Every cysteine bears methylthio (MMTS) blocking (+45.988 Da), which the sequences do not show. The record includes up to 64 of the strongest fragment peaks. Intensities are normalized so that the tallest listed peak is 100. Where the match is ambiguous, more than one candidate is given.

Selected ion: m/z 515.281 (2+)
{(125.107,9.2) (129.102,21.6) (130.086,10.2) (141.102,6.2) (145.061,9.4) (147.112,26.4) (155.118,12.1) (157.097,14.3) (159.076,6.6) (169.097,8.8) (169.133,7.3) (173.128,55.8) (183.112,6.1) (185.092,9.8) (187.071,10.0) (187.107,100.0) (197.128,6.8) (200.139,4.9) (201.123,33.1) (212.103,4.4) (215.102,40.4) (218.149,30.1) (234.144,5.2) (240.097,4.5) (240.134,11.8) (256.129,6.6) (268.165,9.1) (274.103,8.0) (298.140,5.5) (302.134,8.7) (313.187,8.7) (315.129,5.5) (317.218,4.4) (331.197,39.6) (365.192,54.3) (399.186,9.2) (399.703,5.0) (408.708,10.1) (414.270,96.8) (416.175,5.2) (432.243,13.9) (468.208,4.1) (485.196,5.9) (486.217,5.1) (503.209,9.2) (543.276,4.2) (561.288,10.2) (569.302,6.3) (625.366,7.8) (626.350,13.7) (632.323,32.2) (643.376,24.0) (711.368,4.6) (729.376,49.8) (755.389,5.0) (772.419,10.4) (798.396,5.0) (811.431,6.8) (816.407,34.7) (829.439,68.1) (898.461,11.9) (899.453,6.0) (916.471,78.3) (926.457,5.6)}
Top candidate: LSGEQTPVAK
Confidence: high
PTMs: none; Theoretical neutral mass: 1028.5502 Da; Matched intensity: 53%; Protein match: 1-phosphatidylinositol 4-kinase (AXG93_461s1110, A0A176VDU4); Organism: Marchantia polymorpha; Measured neutral mass: 1028.547 Da; Order taken from the database: Q5-T6
Peak labels:
{(125.107,9.2)(none) (129.102,21.6)(y1-H2O) (130.086,10.2)(y1-NH3) (141.102,6.2)(none) (145.061,9.4)(internal-SG) (147.112,26.4)(y1) (155.118,12.1)(none) (157.097,14.3)(none) (159.076,6.6)(internal-GE-CO) (169.097,8.8)(none) (169.133,7.3)(internal-PV-CO) (173.128,55.8)(a2) (183.112,6.1)(b2-H2O) (185.092,9.8)(none) (187.071,10.0)(internal-GE) (187.107,100.0)(none) (197.128,6.8)(internal-PV) (200.139,4.9)(y2-H2O) (201.123,33.1)(b2) (212.103,4.4)(none) (215.102,40.4)(none) (218.149,30.1)(y2) (234.144,5.2)(none) (240.097,4.5)(none) (240.134,11.8)(b3-H2O) (256.129,6.6)(none) (268.165,9.1)(internal-PVA) (274.103,8.0)(internal-SGE) (298.140,5.5)(none) (302.134,8.7)(none) (313.187,8.7)(y6-H2O^2+) (315.129,5.5)(internal-GEQ) (317.218,4.4)(y3) (331.197,39.6)(none) (365.192,54.3)(none) (399.186,9.2)(none) (399.703,5.0)(none) (408.708,10.1)(none) (414.270,96.8)(y4) (416.175,5.2)(internal-GEQT) (432.243,13.9)(none) (468.208,4.1)(none) (485.196,5.9)(none) (486.217,5.1)(none) (503.209,9.2)(none) (543.276,4.2)(none) (561.288,10.2)(none) (569.302,6.3)(none) (625.366,7.8)(y6-H2O) (626.350,13.7)(y6-NH3) (632.323,32.2)(none) (643.376,24.0)(y6) (711.368,4.6)(none) (729.376,49.8)(none) (755.389,5.0)(y7-NH3) (772.419,10.4)(y7) (798.396,5.0)(none) (811.431,6.8)(y8-H2O) (816.407,34.7)(none) (829.439,68.1)(y8) (898.461,11.9)(y9-H2O) (899.453,6.0)(y9-NH3) (916.471,78.3)(y9) (926.457,5.6)(none)}
Probable co-eluting peptide: DVSPAETPSK [z=2] - b2 215.102, y2 234.144, b3 302.134, y3 331.197, b4 399.186, y4 432.243, y5 561.288, y6 632.323, y7 729.376, y8 816.407

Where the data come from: The biological material was derived from Marchantia polymorpha. Protease used: trypsin. Setup: Orbitrap Exploris 480, HCD.